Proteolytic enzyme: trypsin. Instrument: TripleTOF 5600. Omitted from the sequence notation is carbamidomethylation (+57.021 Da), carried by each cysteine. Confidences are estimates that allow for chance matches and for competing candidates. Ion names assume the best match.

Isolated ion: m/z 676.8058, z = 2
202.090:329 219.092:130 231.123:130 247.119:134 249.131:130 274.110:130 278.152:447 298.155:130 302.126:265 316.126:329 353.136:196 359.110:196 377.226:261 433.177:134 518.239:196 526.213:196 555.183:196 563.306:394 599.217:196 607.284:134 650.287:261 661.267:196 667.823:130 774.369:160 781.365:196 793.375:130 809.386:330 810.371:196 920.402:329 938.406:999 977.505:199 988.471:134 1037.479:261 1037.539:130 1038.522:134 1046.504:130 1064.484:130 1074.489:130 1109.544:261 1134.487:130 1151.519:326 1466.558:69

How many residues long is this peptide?
11 amino acid residues.

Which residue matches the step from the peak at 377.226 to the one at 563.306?
That is a gap of 186.080, so it matches tryptophan (W) (residue mass 186.079).

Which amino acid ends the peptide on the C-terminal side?
The residue is lysine (K).

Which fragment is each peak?
y7+ = 938.406 | y2+ = 278.152 | y4+ = 563.306 | b3+ = 316.126 | y7-H2O+ = 920.402 | y9+ = 1151.519 | y8+ = 1037.479 | y3+ = 377.226 | y9-NH3+ = 1134.487

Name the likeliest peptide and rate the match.
SNNVEMDWVMK [confident, 99%]